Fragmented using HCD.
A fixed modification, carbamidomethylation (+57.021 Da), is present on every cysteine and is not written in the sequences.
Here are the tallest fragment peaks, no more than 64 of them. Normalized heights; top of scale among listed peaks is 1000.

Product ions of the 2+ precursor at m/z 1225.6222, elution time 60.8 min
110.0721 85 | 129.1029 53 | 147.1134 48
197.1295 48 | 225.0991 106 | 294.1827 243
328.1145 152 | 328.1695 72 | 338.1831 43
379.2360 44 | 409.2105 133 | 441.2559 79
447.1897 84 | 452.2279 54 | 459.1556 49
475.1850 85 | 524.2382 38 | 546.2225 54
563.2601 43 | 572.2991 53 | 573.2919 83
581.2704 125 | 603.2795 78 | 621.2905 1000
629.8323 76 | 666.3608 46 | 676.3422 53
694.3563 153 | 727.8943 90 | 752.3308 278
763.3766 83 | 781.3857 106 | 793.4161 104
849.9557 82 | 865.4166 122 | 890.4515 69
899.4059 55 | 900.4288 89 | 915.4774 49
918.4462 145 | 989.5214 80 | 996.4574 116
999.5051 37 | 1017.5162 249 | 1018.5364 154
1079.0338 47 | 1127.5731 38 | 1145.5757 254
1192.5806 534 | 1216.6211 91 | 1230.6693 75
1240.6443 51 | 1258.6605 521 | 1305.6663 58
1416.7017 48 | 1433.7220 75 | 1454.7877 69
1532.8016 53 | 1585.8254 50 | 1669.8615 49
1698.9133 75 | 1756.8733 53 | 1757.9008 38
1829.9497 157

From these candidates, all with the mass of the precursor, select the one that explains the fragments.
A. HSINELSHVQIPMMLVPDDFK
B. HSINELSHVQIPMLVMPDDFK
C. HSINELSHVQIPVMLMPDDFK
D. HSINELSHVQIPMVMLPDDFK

C (HSINELSHVQIPVMLMPDDFK).

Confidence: very strong, 99%
Assigned peaks: 110.0721 immonium H, 129.1029 y1-H2O, 147.1134 y1, 197.1295 internal PV, 225.0991 b2, 294.1827 y2, 328.1145 internal PDD, 328.1695 internal PVM, 338.1831 b3, 409.2105 y3, 441.2559 internal IPVM, 452.2279 b4, 459.1556 internal MPDD, 475.1850 internal PDDF, 524.2382 y4, 563.2601 b5-H2O, 572.2991 internal PVMLM, 573.2919 b10²⁺, 581.2704 b5, 603.2795 y5-H2O, 621.2905 y5, 629.8323 b11²⁺, 666.3608 a6, 676.3422 b6-H2O, 694.3563 b6, 727.8943 b13²⁺, 752.3308 y6, 763.3766 b7-H2O, 781.3857 b7, 793.4161 b14²⁺, 849.9557 b15²⁺, 865.4166 y7, 890.4515 a8, 900.4288 b8-H2O, 915.4774 b16²⁺, 918.4462 b8, 989.5214 a9, 996.4574 y8, 999.5051 b9-H2O, 1017.5162 b9, 1079.0338 b19²⁺, 1127.5731 b10-H2O, 1145.5757 b10, 1192.5806 y10, 1216.6211 parent-H2O²⁺, 1230.6693 a11, 1240.6443 b11-H2O, 1258.6605 b11, 1305.6663 y11, 1416.7017 y12-NH3, 1433.7220 y12, 1454.7877 b13, 1532.8016 y13, 1585.8254 b14, 1669.8615 y14, 1698.9133 b15, 1756.8733 y15, 1829.9497 b16